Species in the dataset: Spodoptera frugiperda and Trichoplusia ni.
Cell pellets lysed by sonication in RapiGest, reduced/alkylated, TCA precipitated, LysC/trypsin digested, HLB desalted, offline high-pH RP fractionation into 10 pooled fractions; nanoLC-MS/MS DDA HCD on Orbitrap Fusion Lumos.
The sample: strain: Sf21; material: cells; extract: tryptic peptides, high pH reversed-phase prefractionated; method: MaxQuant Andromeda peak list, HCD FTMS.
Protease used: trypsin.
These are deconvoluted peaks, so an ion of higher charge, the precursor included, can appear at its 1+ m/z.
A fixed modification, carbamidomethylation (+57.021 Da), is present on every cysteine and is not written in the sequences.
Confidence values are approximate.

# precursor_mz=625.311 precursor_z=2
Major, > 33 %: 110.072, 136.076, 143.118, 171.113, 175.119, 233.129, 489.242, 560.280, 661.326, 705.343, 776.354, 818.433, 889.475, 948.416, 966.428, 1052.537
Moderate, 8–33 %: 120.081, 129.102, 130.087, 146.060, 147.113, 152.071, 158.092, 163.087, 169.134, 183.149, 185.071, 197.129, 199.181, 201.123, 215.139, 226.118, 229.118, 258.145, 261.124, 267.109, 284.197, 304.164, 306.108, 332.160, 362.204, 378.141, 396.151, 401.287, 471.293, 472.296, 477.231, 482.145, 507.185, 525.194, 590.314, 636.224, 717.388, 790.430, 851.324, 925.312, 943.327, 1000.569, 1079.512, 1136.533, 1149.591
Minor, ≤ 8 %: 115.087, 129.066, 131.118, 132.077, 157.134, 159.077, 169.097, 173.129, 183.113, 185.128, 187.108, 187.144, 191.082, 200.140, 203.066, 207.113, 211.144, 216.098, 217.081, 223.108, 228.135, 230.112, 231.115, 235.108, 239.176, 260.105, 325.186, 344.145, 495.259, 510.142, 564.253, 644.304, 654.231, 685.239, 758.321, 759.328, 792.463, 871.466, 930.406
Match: LGIW(kyn)DTAGQER
Estimated probability: 90%
Alternative assignments: none
Mods: oxidation to kynurenine on W4 | Matched intensity: 36% | Cleavages seen: 9 of 10 | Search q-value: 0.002 | Stretches of unproven order: G8-Q9
Assignments: 175.119 y1, 304.164 y2, 489.242 y4, 560.280 y5, 661.326 y6, 776.354 y7, 966.428 y8, 1079.512 y9, 1136.533 y10, 171.113 b2, 284.197 b3, 158.092 y1-NH3, 644.304 y6-NH3, 759.328 y7-NH3, 948.416 y8-H2O, 143.118 a2, 230.112 internal TAG